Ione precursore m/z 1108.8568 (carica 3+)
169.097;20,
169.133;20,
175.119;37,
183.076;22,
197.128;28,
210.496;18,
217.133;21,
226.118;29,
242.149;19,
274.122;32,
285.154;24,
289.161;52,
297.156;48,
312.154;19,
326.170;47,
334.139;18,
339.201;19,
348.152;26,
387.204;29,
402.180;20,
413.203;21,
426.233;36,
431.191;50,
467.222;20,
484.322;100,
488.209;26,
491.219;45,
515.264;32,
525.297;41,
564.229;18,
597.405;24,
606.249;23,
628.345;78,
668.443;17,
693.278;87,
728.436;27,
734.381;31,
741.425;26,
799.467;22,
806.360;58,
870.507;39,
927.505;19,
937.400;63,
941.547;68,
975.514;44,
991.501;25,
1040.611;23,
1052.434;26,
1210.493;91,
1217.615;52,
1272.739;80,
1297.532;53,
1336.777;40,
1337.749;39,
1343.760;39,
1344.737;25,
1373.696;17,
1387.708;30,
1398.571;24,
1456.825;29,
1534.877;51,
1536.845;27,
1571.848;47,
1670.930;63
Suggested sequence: LC[Carbamidomethyl]LQLIASETPLDVLMETSGTDMLSDSDNR
Chance of being right: 99%
Other contenders: n/a
Modifications: carbamidomethylation on C2; Molecular formula: C137H230N36O53S3; Explained intensity: 35%; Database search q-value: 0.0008; Order not fixed by the main ion series: L1-C2, A7-E17, G20-T21, S27-D28
Peak assignments: 175.119 [y1] | 274.122 [b2] | 289.161 [y2] | 326.170 [PLD internal] | 387.204 [b3] | 402.180 [C[Carbamidomethyl]LQ internal] | 491.219 [y4] | 515.264 [b4] | 606.249 [y5] | 628.345 [b5] | 693.278 [y6] | 741.425 [b6] | 806.360 [y7] | 937.400 [y8] | 1052.434 [y9] | 1210.493 [y11] | 1297.532 [y12] | 1398.571 [y13]

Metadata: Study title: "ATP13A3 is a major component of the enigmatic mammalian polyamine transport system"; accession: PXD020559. This sample is of Cricetulus griseus origin. Sample conditions: strain: CHO cells; material: cells; extract: membrane fraction. The protease here was trypsin. The peptides were measured on Q Exactive HF. The software merged each recognised isotope cluster into one peak at charge 1.